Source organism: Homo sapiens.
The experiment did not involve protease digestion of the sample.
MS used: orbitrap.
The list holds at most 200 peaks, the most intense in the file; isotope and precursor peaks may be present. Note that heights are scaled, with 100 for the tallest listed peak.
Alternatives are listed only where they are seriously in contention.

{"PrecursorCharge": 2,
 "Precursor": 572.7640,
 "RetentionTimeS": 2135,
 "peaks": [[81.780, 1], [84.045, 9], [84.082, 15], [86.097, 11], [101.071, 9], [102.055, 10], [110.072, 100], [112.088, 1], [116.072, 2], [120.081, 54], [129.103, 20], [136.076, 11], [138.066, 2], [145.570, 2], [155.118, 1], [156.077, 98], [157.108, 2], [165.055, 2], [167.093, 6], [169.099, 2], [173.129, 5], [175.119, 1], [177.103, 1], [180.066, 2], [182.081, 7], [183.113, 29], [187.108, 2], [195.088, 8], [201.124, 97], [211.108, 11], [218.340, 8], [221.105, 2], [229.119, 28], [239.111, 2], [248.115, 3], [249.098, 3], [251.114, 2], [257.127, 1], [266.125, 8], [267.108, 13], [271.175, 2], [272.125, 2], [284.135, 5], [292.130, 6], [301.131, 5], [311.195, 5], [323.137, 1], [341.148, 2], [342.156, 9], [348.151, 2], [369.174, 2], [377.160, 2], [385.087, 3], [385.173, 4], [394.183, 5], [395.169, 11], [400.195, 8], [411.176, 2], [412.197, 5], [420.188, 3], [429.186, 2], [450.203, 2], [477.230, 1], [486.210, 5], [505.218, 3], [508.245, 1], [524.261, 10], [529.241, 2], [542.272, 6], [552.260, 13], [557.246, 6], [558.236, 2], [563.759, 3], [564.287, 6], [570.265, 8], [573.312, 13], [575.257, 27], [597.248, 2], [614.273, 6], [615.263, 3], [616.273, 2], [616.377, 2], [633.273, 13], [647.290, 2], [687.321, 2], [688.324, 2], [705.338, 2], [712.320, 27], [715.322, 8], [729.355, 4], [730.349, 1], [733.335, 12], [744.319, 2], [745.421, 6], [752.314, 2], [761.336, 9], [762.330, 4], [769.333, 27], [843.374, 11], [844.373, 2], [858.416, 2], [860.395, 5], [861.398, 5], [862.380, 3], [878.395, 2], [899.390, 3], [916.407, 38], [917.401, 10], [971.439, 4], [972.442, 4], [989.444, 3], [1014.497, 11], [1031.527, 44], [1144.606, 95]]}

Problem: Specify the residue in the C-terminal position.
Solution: Histidine (H).

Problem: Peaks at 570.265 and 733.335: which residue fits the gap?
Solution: Taking the difference yields 163.070, in agreement with tyrosine (Y), residue mass 163.063.

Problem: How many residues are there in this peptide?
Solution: Residues: 9.

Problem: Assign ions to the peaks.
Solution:
imm. E-18: 84.05
imm. Q: 101.07
a1: 102.06
imm. H: 110.07
imm. F: 120.08
imm. Y: 136.08
y1-18: 138.07
y1: 156.08
GH-28 internal: 167.09
GH internal: 195.09
a2: 201.12
b2-18: 211.11
b2: 229.12
QQ internal: 257.13
y2-18: 266.13
y2-17: 267.11
y2: 284.14
YQ internal: 292.13
HY internal: 301.13
FGH internal: 342.16
y5-17(2+): 348.15
y6(2+): 385.17
y3-18: 394.18
y3-17: 395.17
y3: 412.20
YQQ internal: 420.19
HYQ internal: 429.19
y7-17(2+): 450.20
GHYQ internal: 486.21
FGHY internal: 505.22
y8(2+): 508.25
a5: 542.27
b5-18: 552.26
y4-18: 557.25
y4-17: 558.24
prec-18(2+): 563.76
b5: 570.27
y4: 575.26
a6: 705.34
y5: 712.32
b6-18: 715.32
b6: 733.34
y6-17: 752.31
y6: 769.33
b7-18: 843.37
b7-18+i: 844.37
y7-17: 899.39
y7: 916.41
b8-18: 971.44
b8-18+i: 972.44
b8: 989.44

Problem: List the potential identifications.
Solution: EVFGHYQQH
Confidence: high, 99%
Could also be: none in contention

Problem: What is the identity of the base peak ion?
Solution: m/z 110.072 is labelled imm. H, which refers to the immonium ion of histidine.

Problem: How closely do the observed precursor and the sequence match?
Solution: Theoretical m/z = 572.7622, thus error = +3.2 ppm.

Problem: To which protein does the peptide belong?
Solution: Kinesin-like protein KIF1A (KIF1A, Q12756), residues 1075 to 1083 (other genes whose proteins hold it: 1).

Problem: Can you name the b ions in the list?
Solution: b2, b5, b6 and b8.